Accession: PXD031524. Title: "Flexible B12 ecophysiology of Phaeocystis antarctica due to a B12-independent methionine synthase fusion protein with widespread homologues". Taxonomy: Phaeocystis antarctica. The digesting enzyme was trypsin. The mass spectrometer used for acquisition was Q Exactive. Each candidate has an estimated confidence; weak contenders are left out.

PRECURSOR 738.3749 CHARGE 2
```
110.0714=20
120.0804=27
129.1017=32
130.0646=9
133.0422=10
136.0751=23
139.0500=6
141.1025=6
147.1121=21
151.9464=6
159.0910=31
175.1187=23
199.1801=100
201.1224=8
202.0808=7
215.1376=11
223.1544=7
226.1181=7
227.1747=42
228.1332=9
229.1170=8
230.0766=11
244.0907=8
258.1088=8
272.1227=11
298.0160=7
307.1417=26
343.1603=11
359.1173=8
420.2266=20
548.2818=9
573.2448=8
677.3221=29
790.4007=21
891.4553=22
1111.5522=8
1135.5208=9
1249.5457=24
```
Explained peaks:
- y1, 147.11
- y2, 307.14
- y3, 420.23
- y4, 548.28
- y5, 677.32
- y6, 790.40
- y7, 891.46
- y9, 1135.52
- b2, 227.17
- y1-H2O, 129.10
- a2, 199.18
- internal ND-CO, 202.08
- internal TI, 215.14
- internal LN, 228.13
- internal ND, 230.08
- internal EQ, 258.11
- internal LND, 343.16
- internal NDE, 359.12
- imm C(cam), 133.04
Ranked matches:
- ILNDETIEQLC(cam)K - confident, 99%
PTMs: carbamidomethylation on C11
Share of listed intensity explained: 62%
Protein: Delta-aminolevulinic acid dehydratase (PANT1444_LOCUS9313, A0A7S0EJM0)
Position in protein: 201-212
Residues the ladder does not order: D4-E5